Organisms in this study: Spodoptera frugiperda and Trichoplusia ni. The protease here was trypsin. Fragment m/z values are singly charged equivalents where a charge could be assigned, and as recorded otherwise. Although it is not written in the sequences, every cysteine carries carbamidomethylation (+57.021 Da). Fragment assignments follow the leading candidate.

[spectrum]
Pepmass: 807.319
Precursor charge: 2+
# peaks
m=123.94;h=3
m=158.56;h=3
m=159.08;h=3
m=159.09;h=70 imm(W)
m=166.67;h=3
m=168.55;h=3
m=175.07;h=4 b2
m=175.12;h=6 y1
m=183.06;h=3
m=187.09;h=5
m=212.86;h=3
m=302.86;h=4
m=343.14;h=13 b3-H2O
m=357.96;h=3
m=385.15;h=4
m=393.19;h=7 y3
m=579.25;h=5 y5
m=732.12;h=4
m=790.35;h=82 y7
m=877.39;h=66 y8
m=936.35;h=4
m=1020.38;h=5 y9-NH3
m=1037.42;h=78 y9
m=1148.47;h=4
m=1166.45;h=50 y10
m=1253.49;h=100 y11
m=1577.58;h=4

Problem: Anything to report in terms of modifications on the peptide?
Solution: No, nothing to report.

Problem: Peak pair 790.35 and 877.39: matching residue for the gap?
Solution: A gap of 87.04 fits serine (S), residue mass 87.03.

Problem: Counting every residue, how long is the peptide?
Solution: Residue count: 14.

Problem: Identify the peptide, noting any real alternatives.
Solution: SSWSECSPNGEMSR
How sure: firm